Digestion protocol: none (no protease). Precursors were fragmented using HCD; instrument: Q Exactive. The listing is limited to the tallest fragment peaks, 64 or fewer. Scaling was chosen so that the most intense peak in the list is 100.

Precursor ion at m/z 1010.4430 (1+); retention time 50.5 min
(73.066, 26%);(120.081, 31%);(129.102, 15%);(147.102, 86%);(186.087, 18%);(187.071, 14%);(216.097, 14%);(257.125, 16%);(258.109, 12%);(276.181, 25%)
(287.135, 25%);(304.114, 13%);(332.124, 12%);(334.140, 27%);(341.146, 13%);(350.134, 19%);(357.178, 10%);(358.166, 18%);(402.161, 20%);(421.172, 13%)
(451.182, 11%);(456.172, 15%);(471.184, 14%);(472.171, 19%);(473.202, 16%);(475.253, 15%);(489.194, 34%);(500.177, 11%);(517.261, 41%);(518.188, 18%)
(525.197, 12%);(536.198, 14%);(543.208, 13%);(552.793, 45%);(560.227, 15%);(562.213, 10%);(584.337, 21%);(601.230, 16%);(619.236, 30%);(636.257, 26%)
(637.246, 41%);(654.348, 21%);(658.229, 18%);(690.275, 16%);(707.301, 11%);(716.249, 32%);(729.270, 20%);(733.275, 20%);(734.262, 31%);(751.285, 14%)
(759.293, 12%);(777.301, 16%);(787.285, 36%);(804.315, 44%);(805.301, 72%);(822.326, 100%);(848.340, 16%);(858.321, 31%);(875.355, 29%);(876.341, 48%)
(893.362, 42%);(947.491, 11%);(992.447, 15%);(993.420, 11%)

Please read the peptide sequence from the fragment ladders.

The precursor is at m/z 1010.4430, its charge is 1+, and its neutral mass is 1009.436 Da.

Reading the b ions from the N-terminus, with a proton (1.007) as the start:
b? 187.071: +186.064 = a gap (could be W, or A + D, or E + G, in either order)
b? 334.140: +147.069 = F
b? 421.172: +87.032 = S
b? 536.198: +115.026 = D
b? 637.246: +101.048 = T
b? 751.285: +114.039 = N
b? 822.326: +71.041 = A
b? 893.362: +71.036 = A
What is left from the last b ion to MH+ less water: 99.07 = V

The steps fix [186.064 Da]FSDTNAAV, where a mass stands for residues that they leave open.

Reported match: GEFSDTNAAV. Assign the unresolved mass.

186.064 = GE (calculated 186.064)
Calculated mass 1009.435 Da; observed 1009.436 Da.

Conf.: 99%
Assigned peaks: {"imm(F)": 120.081, "NA internal": 186.087, "b2": 187.071, "TN internal": 216.097, "NAA internal": 257.125, "TNA internal": 287.135, "SDT internal": 304.114, "FSD-H2O internal": 332.124, "b3": 334.140, "FSD internal": 350.134, "DTNA internal": 402.161, "b4": 421.172, "FSDT internal": 451.182, "y5": 475.253, "b5-H2O": 518.188, "b5": 536.198, "b6-H2O": 619.236, "b6": 637.246, "b7-H2O": 733.275, "b7-NH3": 734.262, "b7": 751.285, "b8-H2O": 804.315, "b8-NH3": 805.301, "b8": 822.326, "b9-H2O": 875.355, "b9-NH3": 876.341, "b9": 893.362, "precursor-NH3": 993.420}